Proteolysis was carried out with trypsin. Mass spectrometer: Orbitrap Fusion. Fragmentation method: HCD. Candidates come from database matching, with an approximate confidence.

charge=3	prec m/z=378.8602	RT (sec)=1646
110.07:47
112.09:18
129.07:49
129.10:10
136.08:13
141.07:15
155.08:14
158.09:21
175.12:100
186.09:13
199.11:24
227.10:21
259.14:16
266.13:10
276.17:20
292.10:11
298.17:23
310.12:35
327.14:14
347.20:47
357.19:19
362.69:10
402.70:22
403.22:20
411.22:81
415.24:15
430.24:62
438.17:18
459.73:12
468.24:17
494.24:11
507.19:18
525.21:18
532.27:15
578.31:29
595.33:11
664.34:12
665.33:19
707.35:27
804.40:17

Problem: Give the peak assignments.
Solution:
- 175.12: y1
- 595.33: y4
- 298.17: y4^2
- 362.69: y5^2
- 411.22: y6^2
- 468.24: y7^2
- 532.27: y9^2
- 129.07: b2
- 158.09: y1-NH3
- 415.24: y3-NH3
- 578.31: y4-NH3
- 707.35: y5-NH3
- 804.40: y6-NH3
- 402.70: y6-NH3^2
- 459.73: y7-NH3^2
- 186.09: int AN
- 199.11: int PE-CO
- 227.10: int PE
- 112.09: immonium R-NH3
- 136.08: immonium Y

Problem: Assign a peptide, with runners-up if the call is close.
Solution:
- AGANPEYTRR 99%

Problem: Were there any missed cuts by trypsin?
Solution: 1 missed: after R9.

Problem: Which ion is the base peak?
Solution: The peak at m/z 175.12 is y1: the last residue (R), charge 1+.

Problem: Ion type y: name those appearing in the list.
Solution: y1, y4, y5, y6, y7 and y9.